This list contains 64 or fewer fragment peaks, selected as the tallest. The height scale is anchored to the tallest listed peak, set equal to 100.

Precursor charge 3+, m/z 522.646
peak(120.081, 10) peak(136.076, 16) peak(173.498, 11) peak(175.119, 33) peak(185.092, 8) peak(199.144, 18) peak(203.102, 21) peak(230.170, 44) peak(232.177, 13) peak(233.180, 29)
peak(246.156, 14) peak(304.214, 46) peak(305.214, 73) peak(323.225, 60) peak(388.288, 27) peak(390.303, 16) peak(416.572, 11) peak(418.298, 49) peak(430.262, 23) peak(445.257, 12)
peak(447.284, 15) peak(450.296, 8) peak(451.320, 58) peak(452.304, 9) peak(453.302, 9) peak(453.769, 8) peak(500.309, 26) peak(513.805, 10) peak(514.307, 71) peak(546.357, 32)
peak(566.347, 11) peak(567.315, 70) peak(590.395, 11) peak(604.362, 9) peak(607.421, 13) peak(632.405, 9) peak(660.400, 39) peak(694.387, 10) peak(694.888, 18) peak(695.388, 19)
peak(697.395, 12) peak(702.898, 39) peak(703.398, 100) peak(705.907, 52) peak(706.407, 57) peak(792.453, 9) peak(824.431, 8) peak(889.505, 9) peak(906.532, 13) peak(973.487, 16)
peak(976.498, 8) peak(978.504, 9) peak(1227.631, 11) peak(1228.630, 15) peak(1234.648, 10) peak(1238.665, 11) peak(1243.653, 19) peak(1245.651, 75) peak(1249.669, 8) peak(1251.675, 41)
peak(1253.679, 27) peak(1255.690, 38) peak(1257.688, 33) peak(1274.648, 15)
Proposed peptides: {"(tmtpro)-LQNPSDRK(tmtpro)": 0.99}
Molecular formula: C55[13C]14H118N16[15N]4O20
Cleavages seen: 5 of 7
Organism: Rattus norvegicus
Observed mass: 1564.916 Da
Residues the ladder does not order: P4-D6
Fragment ions: 304.214 y2++, 305.214 cleaved tag, 390.303 a1+, 418.298 b1+, 445.257 y5-NH3++, 451.320 y1+, 453.769 y5++, 546.357 b2+, 590.395 y2-NH3+, 607.421 y2+, 632.405 a3+, 660.400 b3+, 792.453 y4-NH3+, 889.505 y5-NH3+, 906.532 y5+

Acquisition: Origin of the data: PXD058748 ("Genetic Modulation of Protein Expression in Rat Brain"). The sample was obtained from Rattus norvegicus. Sample conditions: material: whole brain. The protein sample was treated with trypsin for digestion. Precursors were fragmented using HCD; instrument: Orbitrap Fusion.